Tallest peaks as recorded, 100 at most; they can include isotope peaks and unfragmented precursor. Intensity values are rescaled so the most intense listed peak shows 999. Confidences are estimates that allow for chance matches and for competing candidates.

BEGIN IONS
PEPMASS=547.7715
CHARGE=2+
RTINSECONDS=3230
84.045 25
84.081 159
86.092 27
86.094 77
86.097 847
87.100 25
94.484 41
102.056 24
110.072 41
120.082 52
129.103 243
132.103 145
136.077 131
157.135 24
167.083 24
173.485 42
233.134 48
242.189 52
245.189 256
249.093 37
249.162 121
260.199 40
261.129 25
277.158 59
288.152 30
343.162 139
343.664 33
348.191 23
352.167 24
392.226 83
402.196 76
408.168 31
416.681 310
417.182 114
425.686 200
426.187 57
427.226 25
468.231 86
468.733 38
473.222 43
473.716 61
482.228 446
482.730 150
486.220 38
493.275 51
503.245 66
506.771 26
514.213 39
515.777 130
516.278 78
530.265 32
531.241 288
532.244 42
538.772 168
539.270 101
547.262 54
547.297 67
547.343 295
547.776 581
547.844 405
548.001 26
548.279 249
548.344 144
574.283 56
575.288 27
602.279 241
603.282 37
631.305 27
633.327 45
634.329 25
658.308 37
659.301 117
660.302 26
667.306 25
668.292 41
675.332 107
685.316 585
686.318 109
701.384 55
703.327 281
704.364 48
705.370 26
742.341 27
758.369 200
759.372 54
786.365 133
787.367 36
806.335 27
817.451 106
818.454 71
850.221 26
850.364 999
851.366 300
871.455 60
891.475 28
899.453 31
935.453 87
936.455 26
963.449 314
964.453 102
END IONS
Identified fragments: 132.103 y1 +L; 245.189 y2 +L; 392.226 y3 +M(ox); 493.275 y4 +T; 288.152 b2 +RM; 402.196 b3 +N; 531.241 b4 +E; 602.279 b5 +A; 703.327 b6 +T; 352.167 b6^2; 850.364 b7 +M(ox); 425.686 b7^2; 963.449 b8 +L; 482.228 b8^2; 514.213 b4-NH3; 685.316 b6-H2O; 343.162 b6-H2O^2; 786.365 b7-CH4SO; 416.681 b7-H2O^2; 899.453 b8-CH4SO; 473.222 b8-H2O^2; 473.716 b8-NH3^2; 503.245 a4; 574.283 a5; 675.332 a6; 935.453 a8; 515.777 precursor-CH4SO^2; 538.772 precursor-H2O^2; 547.776 precursor^2; 233.134 internal-M(ox)L-CO; 249.093 internal-TM(ox); 261.129 internal-M(ox)L; 84.045 imm(E-H2O); 86.097 imm(L/I); 102.056 imm(E); 87.100 imm(L/I)+i; 343.664 b6-H2O^2+i; 417.182 b7-H2O^2+i; 426.187 b7^2+i; 482.730 b8^2+i; 516.278 precursor-CH4SO^2+i; 532.244 b4+i; 539.270 precursor-H2O^2+i; 548.279 precursor^2+i; 575.288 a5+i; 603.282 b5+i; 686.318 b6-H2O+i; 787.367 b7-CH4SO+i; 851.366 b7+i; 936.455 a8+i; 964.453 b8+i
Putative peptide: RMNEATM(ox)LL
Certainty: secure
Alternative assignments: none found
Monoisotopic mass: 1093.5260 Da
Precursor mass error: +2.2 ppm
Matched intensity: 71%
Bonds covered: 7 of 8
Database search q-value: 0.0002
Observed mass: 1093.528 Da
Residues whose order the peaks leave open: R1-M2

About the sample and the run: Species of origin: Homo sapiens. Recorded for this sample: run type: fraction series; strain: SK-N-MC expressing HLA-A*02:01; material: cells; health: Ewing sarcoma; treatment: interferon gamma; dose: 100 IU/mL; time: 24 h; extract: HLA class I peptides (bb7.2 immunoprecipitation); fraction: 3. The experiment did not involve protease digestion of the sample. Acquired on Orbitrap Fusion with HCD.